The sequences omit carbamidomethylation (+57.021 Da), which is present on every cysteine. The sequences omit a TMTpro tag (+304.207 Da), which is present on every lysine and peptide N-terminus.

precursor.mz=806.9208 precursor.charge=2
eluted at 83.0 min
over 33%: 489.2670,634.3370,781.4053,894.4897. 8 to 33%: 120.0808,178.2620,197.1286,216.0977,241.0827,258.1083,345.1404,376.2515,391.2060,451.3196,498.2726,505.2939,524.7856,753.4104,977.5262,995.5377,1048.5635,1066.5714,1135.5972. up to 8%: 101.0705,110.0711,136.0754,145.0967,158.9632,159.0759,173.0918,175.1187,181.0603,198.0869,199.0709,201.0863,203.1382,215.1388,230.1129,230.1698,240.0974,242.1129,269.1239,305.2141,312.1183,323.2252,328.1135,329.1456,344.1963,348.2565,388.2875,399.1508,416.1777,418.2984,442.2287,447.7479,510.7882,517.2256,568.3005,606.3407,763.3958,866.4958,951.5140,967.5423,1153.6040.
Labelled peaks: 203.14 -> y_2 | 376.25 -> b_1 | 505.29 -> b_2 | 634.34 -> b_3 | 781.41 -> b_4 | 894.49 -> b_5 | 995.54 -> b_6 | 1066.57 -> b_7 | 1153.60 -> b_8 | 442.23 -> y_4-H2O | 763.40 -> b_4-H2O | 977.53 -> b_6-H2O | 1048.56 -> b_7-H2O | 1135.60 -> b_8-H2O | 348.26 -> a_1 | 606.34 -> a_3 | 753.41 -> a_4 | 866.50 -> a_5 | 967.54 -> a_6 | 145.10 -> int TA-CO | 159.08 -> int AS | 173.09 -> int TA | 197.13 -> int LT-H2O | 198.09 -> int SQ-H2O | 201.09 -> int EA | 215.14 -> int LT | 216.10 -> int SQ | 230.11 -> int QE-CO | 240.10 -> int QE-H2O | 258.11 -> int QE | 329.15 -> int QEA | 345.14 -> int SQE | 416.18 -> int ASQE | 101.07 -> imm(Q) | 120.08 -> imm(F) | 305.21 -> whole tag
Likeliest peptide: AEEFLTASQEAL
Posterior probability: 90%
Formula: C65[13C]7H114N14[15N]2O25
Monoisotopic mass: 1611.8317 Da
Mass error: -2.9 ppm
Matched intensity: 68%
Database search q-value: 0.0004
Protein match: Serine/threonine-protein phosphatase 2A 56 kDa regulatory subunit (Ppp2r5d, Q7TNL5)
Organism: Mus musculus
Precursor neutral mass: 1611.827 Da

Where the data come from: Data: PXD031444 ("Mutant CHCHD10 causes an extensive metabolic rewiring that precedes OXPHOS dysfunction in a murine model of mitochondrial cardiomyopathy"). The biological material was derived from Mus musculus. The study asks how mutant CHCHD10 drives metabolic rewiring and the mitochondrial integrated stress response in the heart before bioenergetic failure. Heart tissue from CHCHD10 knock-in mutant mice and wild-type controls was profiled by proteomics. Cleavage enzyme: trypsin. Spectra were recorded on Orbitrap Fusion Lumos using HCD fragmentation.